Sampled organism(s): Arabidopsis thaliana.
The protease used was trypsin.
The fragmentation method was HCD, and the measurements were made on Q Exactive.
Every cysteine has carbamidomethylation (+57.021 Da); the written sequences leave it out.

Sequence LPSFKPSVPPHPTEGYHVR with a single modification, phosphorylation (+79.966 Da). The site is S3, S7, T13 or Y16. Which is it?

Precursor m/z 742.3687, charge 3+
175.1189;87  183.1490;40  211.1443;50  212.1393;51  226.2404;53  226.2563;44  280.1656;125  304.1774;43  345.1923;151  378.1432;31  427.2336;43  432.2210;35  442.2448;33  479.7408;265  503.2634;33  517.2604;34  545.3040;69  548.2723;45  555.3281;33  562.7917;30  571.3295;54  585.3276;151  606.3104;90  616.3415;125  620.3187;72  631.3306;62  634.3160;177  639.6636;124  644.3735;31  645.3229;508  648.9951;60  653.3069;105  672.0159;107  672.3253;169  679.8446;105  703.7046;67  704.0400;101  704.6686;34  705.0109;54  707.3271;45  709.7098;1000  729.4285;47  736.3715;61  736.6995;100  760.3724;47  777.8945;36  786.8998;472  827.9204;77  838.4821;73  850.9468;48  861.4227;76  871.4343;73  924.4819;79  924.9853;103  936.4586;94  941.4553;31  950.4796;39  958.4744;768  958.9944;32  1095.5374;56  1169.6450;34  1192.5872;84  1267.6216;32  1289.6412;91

On the basis of b5 at 653.3069, y14(2+) at 786.8998 and y16(2+) at 924.4819, the site that fits is S3, not S7. The site that agrees with y11(2+) at 645.3229, y14(2+) at 786.8998 and y8 at 958.4744 is S3 and not T13. Placement on S3 fits y11(2+) at 645.3229, y14(2+) at 786.8998 and y8 at 958.4744; placement on Y16 does not. The position is S3, as in LPS(ph)FKPSVPPHPTEGYHVR.

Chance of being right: 98%
Fragment matches:
ion	m/z
y1	175.1189
a2	183.1490
b2	211.1443
b3-H3PO4	280.1656
b3	378.1432
b4-H3PO4	427.2336
y8(2+)	479.7408
b9(2+)	517.2604
y9(2+)	548.2723
b5-H3PO4	555.3281
b11-H3PO4(2+)	585.3276
y5	631.3306
b11(2+)	634.3160
y11(2+)	645.3229
b5	653.3069
y17(3+)	672.3253
parent-H3PO4(3+)	709.7098
parent-H2O(3+)	736.3715
parent-NH3(3+)	736.6995
y6	760.3724
y14-H2O(2+)	777.8945
y14(2+)	786.8998
b8-H3PO4	838.4821
y15(2+)	850.9468
y7	861.4227
y16(2+)	924.4819
y16(2+) iso1	924.9853
b8	936.4586
y8-NH3	941.4553
y8	958.4744
y17-H3PO4(2+)	958.9944
y9	1095.5374
b11-H3PO4	1169.6450
y10	1192.5872
b11	1267.6216
y11	1289.6412